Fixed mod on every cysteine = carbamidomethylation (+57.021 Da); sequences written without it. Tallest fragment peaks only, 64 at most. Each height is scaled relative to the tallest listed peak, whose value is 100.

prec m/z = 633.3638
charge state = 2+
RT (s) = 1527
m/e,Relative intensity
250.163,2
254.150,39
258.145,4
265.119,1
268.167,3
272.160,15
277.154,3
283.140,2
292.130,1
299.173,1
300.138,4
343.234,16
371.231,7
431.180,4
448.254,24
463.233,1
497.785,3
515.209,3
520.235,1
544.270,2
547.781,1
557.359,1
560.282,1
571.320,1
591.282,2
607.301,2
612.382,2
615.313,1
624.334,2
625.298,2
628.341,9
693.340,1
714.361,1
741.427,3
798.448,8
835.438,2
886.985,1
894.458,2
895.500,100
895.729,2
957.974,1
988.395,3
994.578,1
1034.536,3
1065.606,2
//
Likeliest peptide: LSAVPGLGAEVPR (99%)
Molecular formula: C56H96N16O17 | Error: -0.7 ppm | Explained intensity: 81% | Bonds covered: 8 of 12 | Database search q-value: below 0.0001 | Source protein: Serine/threonine protein kinase (MXAN_0525, Q1DEX9) | Organism: Myxococcus xanthus
Assigned peaks: 571.320 is y(5) | 628.341 is y(6) | 741.427 is y(7) | 798.448 is y(8) | 448.254 is y(9)++ | 994.578 is y(10) | 497.785 is y(10)++ | 1065.606 is y(11) | 272.160 is b(3) | 371.231 is b(4) | 895.500 is b(10) | 254.150 is b(3)-H2O | 343.234 is a(4) | 258.145 is int(SAV) | 268.167 is int(AVP) | 299.173 is int(GLGA)

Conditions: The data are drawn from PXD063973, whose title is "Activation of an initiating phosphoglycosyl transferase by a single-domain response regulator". Taxonomy: Myxococcus xanthus DK 1622. Sample conditions: strain: DK1622 background; material: cells. The protease here was trypsin. Fragment spectra were generated by HCD and measured on Orbitrap Exploris 480.